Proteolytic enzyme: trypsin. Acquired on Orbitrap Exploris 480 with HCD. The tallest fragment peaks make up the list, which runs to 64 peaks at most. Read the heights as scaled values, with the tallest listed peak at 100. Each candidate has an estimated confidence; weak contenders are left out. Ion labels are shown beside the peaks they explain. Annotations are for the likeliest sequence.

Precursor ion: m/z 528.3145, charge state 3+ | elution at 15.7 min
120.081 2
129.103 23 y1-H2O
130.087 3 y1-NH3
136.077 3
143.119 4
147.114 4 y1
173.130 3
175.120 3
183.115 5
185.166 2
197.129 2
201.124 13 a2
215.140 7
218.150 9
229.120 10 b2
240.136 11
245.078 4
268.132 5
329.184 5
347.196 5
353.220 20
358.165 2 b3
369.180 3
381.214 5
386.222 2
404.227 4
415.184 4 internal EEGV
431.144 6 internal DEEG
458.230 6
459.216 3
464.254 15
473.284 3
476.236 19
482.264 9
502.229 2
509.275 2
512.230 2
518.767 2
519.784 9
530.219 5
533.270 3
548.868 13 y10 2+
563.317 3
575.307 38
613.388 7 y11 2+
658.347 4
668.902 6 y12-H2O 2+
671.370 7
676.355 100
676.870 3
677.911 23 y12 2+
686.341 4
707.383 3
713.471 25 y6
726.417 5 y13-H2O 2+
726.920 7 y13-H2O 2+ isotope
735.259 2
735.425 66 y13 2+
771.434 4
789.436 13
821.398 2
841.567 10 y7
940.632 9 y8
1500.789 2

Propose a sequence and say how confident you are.
* IDEEGVVKPLRVTK - 0.99

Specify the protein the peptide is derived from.
Large ribosomal subunit assembly factor BipA (typA, A0A4P6HLH3, Solidesulfovibrio carbinolicus), residues 245 to 258.

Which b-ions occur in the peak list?
b2 and b3.